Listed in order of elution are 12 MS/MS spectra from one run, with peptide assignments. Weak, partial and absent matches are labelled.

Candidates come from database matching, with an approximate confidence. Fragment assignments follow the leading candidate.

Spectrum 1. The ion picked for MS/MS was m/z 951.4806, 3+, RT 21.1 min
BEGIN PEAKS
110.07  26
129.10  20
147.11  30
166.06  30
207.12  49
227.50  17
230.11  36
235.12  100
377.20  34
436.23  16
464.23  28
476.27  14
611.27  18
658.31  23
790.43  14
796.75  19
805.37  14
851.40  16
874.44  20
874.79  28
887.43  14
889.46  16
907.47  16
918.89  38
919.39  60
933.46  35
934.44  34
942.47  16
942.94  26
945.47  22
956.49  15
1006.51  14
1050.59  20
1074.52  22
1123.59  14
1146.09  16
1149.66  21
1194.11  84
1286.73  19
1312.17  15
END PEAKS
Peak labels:
147.11,y1 +K
377.20,y3 +TE
476.27,y4 +V
790.43,y7 +SQV
1050.59,y9 +FI
1149.66,y10 +V
1286.73,y11 +H
1194.11,y21^2+
874.44,y23^3+ +PH
230.11,b2 +TQ
464.23,b4 +PH
851.40,b15^2+
1074.52,b19^2+
129.10,y1-H2O
436.23,a4
611.27,internal PGAEQQ
110.07,immonium H
Proposed sequence: TQPHPGAEQQPQQHHVFISQVVTEK selected as M+2
Conf.: fairly confident
Alternative assignments: -
Formula: C125H192N38O39 | Monoisotopic mass: 2849.4209 Da | Species: Bos taurus | Neutral mass: 2851.420 Da (M+2 peak) | Order not shown by the fragments: T1-Q2, P3-H4, P5-H14, F17-I18, Q20-V21, T23-E24

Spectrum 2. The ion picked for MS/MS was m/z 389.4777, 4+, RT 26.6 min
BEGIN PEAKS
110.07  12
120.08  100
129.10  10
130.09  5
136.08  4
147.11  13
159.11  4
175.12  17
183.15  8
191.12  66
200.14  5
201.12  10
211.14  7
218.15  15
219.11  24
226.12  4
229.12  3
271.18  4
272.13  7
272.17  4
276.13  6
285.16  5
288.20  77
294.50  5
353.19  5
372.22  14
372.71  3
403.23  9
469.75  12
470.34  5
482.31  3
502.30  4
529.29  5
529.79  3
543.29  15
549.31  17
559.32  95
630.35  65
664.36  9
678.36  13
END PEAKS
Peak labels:
147.11,y1 +K
470.34,y4 +PLI
372.71,b8^2+
294.50,b9^3+ +H
469.75,b10^2+ +G
543.29,b11^2+ +F
129.10,y1-H2O
130.09,y1-NH3
226.12,internal APG
110.07,immonium H
120.08,immonium F
Proposed sequence: PARPPAPGHGFPLIK
Conf.: tentative
Alternative assignments: -
Neutral mass: 1553.882 Da

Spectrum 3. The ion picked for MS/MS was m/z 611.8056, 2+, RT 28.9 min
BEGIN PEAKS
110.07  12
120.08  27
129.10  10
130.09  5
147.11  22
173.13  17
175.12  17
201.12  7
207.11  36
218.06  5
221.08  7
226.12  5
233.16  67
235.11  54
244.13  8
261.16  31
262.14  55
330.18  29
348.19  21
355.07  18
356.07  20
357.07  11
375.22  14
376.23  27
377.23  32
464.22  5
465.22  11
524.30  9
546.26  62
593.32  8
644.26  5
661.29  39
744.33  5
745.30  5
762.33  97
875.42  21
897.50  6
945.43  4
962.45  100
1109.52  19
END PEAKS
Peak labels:
175.12,y1 +R
546.26,y5
661.29,y6 +N[Deamidated]
762.33,y7 +T
875.42,y8 +I
962.45,y9 +S
1109.52,y10 +F
261.16,b2 +IF
348.19,b3 +S
644.26,y6-NH3
945.43,y9-NH3
330.18,b3-H2O
233.16,a2
173.13,internal SI-CO
201.12,internal SI
207.11,internal FS-CO
235.11,internal FS
120.08,immonium F
Proposed sequence: IFSITN[Deamidated]GGQER
Conf.: confident
Alternative assignments: -
Formula: C52H83N15O19 | Monoisotopic mass: 1221.5990 Da | Species: Bos taurus | Neutral mass: 1221.597 Da | Order not shown by the fragments: G7-E10

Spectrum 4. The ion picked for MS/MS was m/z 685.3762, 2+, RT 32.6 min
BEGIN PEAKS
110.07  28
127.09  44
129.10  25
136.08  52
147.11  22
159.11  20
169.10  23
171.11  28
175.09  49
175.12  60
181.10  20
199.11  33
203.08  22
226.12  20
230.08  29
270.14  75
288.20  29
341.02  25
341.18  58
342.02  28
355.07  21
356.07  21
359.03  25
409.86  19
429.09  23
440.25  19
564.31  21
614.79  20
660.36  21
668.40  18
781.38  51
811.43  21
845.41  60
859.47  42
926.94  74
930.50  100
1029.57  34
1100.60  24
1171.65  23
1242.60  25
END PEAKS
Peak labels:
175.12,y1 +R
660.36,y6
859.47,y8 +AQ
930.50,y9 +A
1029.57,y10 +V
1100.60,y11 +A
1171.65,y12 +A
199.11,b2 +[Delta:H(2)C(2)]-TA
270.14,b3 +A
341.18,b4 +A
440.25,b5 +V
181.10,b2-H2O
564.31,b7-H2O
171.11,a2
Proposed sequence: [Delta:H(2)C(2)]-TAAAVAAQSGILDR
Conf.: fairly confident
Alternative assignments: -
Monoisotopic mass: 1368.7361 Da | Neutral mass: 1368.738 Da | Order not shown by the fragments: T1-A2, A7-Q8, S9-D13

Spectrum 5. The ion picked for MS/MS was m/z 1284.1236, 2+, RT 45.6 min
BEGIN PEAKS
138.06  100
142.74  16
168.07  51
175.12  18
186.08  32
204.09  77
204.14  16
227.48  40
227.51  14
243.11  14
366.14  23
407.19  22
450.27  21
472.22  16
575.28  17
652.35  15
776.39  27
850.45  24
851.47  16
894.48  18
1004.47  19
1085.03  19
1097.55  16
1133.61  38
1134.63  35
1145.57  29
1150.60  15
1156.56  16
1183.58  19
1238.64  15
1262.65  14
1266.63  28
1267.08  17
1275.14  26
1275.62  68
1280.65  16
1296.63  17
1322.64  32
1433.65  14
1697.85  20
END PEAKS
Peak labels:
204.14,y2 +GK
450.27,y4 +FV
850.45,y8
1133.61,y11 +PSV
1262.65,y12 +Q[Deamidated]
1697.85,y16
1145.57,y22^2+
472.22,b5
1275.62,parent-NH3^2+
407.19,internal PPPD
Proposed sequence: YGGPPPDSVYSGQQ[Deamidated]PSVGTEIFVGK
Conf.: leaning
Alternative assignments: YGGPPPDSVYSGQ[Deamidated]QPSVGTEIFVGK, doubtful
Neutral mass: 2566.233 Da

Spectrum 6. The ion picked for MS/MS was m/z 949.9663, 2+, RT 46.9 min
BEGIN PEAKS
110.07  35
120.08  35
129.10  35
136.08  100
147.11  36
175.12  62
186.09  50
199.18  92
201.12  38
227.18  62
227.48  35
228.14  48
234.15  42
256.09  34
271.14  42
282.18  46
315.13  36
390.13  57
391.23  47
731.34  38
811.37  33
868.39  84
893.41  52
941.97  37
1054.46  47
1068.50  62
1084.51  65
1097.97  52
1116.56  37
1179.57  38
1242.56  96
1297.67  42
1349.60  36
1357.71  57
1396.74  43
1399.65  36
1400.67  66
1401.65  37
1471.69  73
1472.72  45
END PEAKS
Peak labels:
147.11,y1 +K
234.15,y2 +S
1084.51,y9
1242.56,y11 +SA
227.18,b2 +II
129.10,y1-H2O
199.18,a2
136.08,immonium Y
Proposed sequence: IIDSARSAYQEAMDISK selected as M+1
Conf.: doubtful
Alternative assignments: IIDSARSAYQ[Deamidated]EAMDISK, doubtful
Neutral mass: 1897.918 Da (M+1 peak)

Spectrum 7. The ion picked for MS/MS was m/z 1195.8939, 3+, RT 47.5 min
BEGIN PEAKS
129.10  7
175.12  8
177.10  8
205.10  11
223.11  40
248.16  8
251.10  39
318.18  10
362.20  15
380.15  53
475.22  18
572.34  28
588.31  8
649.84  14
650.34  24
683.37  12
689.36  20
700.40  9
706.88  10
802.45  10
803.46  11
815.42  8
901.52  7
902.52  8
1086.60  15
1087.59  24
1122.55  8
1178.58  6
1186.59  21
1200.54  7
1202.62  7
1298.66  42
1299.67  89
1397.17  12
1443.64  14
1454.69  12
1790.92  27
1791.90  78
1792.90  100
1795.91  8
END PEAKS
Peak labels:
248.16,y2 +TK
362.20,y3 +N
572.34,y5 +PI
700.40,y6 +Q
815.42,y7 +D
1186.59,y10 +EEL
1299.67,y11 +I
650.34,y11^2+
1397.17,y24^2+
1454.69,y25^2+ +D
205.10,b2 +GF
318.18,b3 +I
1200.54,b21^2+
1443.64,b25^2+
129.10,y1-H2O
683.37,y6-NH3
177.10,a2
Proposed sequence: GFIC[Carbamidomethyl]TVDGFKDSDEELDN[Deamidated]DKIEELDQPINTK
Conf.: tentative
Alternative assignments: GFIC[Carbamidomethyl]TVDGFKDSDEELDNDKIEELDQPINTK selected as M+1, doubtful
Neutral mass: 3584.660 Da

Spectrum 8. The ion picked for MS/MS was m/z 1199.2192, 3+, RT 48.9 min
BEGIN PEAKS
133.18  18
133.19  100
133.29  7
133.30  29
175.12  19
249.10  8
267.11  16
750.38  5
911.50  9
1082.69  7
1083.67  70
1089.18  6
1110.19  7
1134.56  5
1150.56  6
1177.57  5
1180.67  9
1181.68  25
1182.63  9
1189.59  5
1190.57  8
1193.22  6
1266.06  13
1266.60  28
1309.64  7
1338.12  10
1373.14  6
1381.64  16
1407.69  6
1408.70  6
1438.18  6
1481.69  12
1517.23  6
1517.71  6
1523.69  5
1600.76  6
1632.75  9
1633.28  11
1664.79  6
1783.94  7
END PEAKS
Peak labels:
175.12,y1 +R
750.38,y6
1407.69,y13
1309.64,y24^2+
1338.12,y25^2+ +G
1381.64,y26^2+ +S
1438.18,y27^2+ +L
1481.69,y28^2+ +S
1517.23,y29^2+ +A
1373.14,y26-NH3^2+
1193.22,parent-NH3^3+
1408.70,y13 isotope
Proposed sequence: TTEETASLSGSPAQSSC[Carbamidomethyl]QVEHSSALAVEELGFER selected as M+1
Conf.: fairly confident
Alternative assignments: -
Formula: C148H236N42O60S | Monoisotopic mass: 3593.6428 Da | Species: Bos taurus | Neutral mass: 3594.636 Da (M+1 peak) | Order not shown by the fragments: T1-T5, S11-H21, S22-E28, E29-E33

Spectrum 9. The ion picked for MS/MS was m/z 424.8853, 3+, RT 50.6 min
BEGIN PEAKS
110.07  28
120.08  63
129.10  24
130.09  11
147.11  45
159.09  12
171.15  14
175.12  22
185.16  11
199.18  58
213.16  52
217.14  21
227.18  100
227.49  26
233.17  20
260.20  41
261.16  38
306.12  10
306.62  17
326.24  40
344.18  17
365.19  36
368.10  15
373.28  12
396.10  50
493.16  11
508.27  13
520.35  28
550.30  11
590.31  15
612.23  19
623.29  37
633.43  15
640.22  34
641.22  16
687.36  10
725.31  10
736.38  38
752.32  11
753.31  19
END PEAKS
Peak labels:
147.11,y1 +K
260.20,y2 +I
373.28,y3 +L
520.35,y4 +F
633.43,y5 +L
396.10,b3 +C[Pyro-carbamidomethyl]DH
493.16,b4 +P
640.22,b5 +F
753.31,b6 +L
129.10,y1-H2O
130.09,y1-NH3
368.10,a3
725.31,a6
110.07,immonium H
120.08,immonium F
Proposed sequence: C[Pyro-carbamidomethyl]DHPFLFLIK
Conf.: leaning
Alternative assignments: -
Neutral mass: 1271.634 Da

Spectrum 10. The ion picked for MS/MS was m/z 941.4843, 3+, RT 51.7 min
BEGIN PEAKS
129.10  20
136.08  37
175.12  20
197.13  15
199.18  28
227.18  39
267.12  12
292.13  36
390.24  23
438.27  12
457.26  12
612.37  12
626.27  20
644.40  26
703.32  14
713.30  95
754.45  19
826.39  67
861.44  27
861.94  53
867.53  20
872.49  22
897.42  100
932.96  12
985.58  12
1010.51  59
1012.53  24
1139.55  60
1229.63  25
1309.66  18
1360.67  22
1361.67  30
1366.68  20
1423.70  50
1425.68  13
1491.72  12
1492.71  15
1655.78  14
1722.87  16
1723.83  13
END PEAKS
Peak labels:
175.12,y1 +R
626.27,y4 +C[Carbamidomethyl]QY
713.30,y5 +S
826.39,y6 +I
897.42,y7 +A
1010.51,y8 +L
1139.55,y9 +E
1309.66,y11 +GL
1366.68,y12 +G
1423.70,y13 +G
612.37,b6
754.45,b8 +AA
867.53,b9 +I
197.13,internal PV
292.13,internal QY
438.27,internal PVVAA
136.08,immonium Y
Proposed sequence: STKPVVAAINGSC[Carbamidomethyl]LGGGLELAISC[Carbamidomethyl]QYR selected as M+1
Conf.: leaning
Alternative assignments: STKPVVAAIN[Deamidated]GSC[Carbamidomethyl]LGGGLELAISC[Carbamidomethyl]QYR, doubtful
Neutral mass: 2821.431 Da (M+1 peak)

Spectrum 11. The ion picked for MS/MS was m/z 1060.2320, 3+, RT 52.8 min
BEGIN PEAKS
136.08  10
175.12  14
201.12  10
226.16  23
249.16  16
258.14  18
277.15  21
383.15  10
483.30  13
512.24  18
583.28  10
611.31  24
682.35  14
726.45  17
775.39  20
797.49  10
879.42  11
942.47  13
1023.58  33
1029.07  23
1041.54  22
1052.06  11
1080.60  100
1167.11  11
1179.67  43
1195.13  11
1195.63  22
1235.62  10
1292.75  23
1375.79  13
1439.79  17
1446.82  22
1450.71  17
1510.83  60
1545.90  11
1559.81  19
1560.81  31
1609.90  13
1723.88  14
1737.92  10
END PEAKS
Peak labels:
258.14,y3 +PAA
483.30,y5 +PK
1510.83,y16
1041.54,y21^2+
1167.11,y24^2+ +PGP
1195.63,y25^2+ +G
277.15,b2 +YI
1723.88,y18-NH3
249.16,a2
136.08,immonium Y
Proposed sequence: YIIATQVGPGPQ[Deamidated]VLDDPGAHLLGPDGLPKPAA
Conf.: doubtful
Alternative assignments: YIIATQVGPGPQVLDDPGAHLLGPDGLPKPAA selected as M+1, doubtful
Neutral mass: 3177.674 Da

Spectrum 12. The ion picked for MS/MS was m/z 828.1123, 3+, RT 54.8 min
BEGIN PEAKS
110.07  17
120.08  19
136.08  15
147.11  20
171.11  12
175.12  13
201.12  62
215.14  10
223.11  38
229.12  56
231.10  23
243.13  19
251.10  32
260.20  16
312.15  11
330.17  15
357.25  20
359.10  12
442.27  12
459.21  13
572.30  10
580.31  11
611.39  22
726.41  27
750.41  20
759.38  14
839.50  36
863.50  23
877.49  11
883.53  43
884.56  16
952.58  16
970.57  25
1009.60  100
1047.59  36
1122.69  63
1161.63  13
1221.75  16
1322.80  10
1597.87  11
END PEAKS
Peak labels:
147.11,y1 +K
260.20,y2 +I
611.39,y5 +THL
726.41,y6 +D
839.50,y7 +L
952.58,y8 +L
1009.60,y9 +G
1122.69,y10 +L
1221.75,y11 +V
1322.80,y12 +T
1597.87,y14 +C[Carbamidomethyl]D
877.49,y16^2+ +GV
229.12,b2 +VE
330.17,b3 +T
459.21,b4 +E
572.30,b5 +L
312.15,b3-H2O
201.12,a2
171.11,internal LG
215.14,internal EL-CO
231.10,internal ET
243.13,internal EL
110.07,immonium H
Proposed sequence: VETELRGVC[Carbamidomethyl]DTVLGLLDTHLIK selected as M+1
Conf.: confident
Alternative assignments: -
Formula: C108H185N29O35S | Monoisotopic mass: 2480.3309 Da | Species: Bos taurus | Neutral mass: 2481.315 Da (M+1 peak) | Order not shown by the fragments: V1-E2, G7-V8, C9-D10, T18-L20

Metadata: This sample is of Bos taurus origin. The sample: strain: Holstein; material: rumen epithelium. The proteins had been digested by trypsin. Peptides were fragmented with HCD and the spectra were recorded on Q Exactive HF.